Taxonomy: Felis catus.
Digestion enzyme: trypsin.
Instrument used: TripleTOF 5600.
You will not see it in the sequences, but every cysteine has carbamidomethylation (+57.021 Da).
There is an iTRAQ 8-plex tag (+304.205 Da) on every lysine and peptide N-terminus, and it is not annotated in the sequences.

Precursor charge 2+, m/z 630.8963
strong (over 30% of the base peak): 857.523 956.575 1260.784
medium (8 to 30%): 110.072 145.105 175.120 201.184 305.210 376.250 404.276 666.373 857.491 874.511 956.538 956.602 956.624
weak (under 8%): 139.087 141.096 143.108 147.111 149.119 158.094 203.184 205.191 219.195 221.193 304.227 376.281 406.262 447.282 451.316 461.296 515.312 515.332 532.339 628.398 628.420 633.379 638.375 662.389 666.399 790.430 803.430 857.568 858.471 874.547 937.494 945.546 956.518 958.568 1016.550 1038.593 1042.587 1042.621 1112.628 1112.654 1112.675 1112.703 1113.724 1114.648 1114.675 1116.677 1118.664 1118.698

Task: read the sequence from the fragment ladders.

In neutral form, the 2+ precursor at m/z 630.8963 has a mass of 1259.778 Da.

y series read C-terminus first; origin at water plus a proton (19.018):
y1 175.120: +156.102 = R
y(n) 515.332: +340.212 = an unassigned stretch
y(n) 628.420: +113.088 = L/I
y(n) 857.523: +229.103 = perhaps Q + T (order unknown)
What remains between the final y ion and the whole peptide (MH+)? 403.26 = V with the terminal +304.21

b series, reading in from the N-terminus, initial value a proton (1.007):
b1 404.276: +403.269 = V with the terminal +304.21
b2 461.296: +57.020 = G
b3 532.339: +71.043 = A
b4 633.379: +101.040 = T

Sequence with mass gaps: VGATL[340.212 Da]R. Leu and Ile weigh the same, so both are written L.

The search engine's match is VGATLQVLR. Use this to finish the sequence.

340.212 = QVL (calculated 340.211)
The peptide's calculated mass is 1259.787 Da.

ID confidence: 0.99
What each peak is: 956.58 b7-NH3, 857.52 y8, 404.28 b1, 175.12 y1, 857.49 b6-NH3, 633.38 b4, 158.09 y1-NH3, 874.55 b6, 532.34 b3, 515.33 y4, 376.28 a1, 461.30 b2, 628.42 y5